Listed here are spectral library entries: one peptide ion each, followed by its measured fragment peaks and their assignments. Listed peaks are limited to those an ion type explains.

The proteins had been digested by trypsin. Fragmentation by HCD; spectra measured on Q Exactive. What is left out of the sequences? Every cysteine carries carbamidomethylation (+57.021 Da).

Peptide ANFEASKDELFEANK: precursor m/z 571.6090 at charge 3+
120.081|96.3% immonium F,129.102|100.0% y1-18,130.086|19.1% y1-17,147.113|24.4% y1,158.092|20.2% a2,
169.061|38.2% b2-17,186.087|85.7% b2,261.156|31.4% y2,332.194|33.9% y3,461.236|27.9% y4,
547.281|17.0% y9^2,590.797|26.1% y10^2,608.304|57.6% y5,626.315|55.1% y11^2,681.830|18.8% y12-18^2,
682.331|19.8% y12-18^2 13C,690.836|26.1% y12^2,691.333|29.1% y12^2 13C,721.387|20.9% y6,764.369|39.1% y13^2,
850.429|16.1% y7,965.455|30.0% y8
Chance of being right: 99%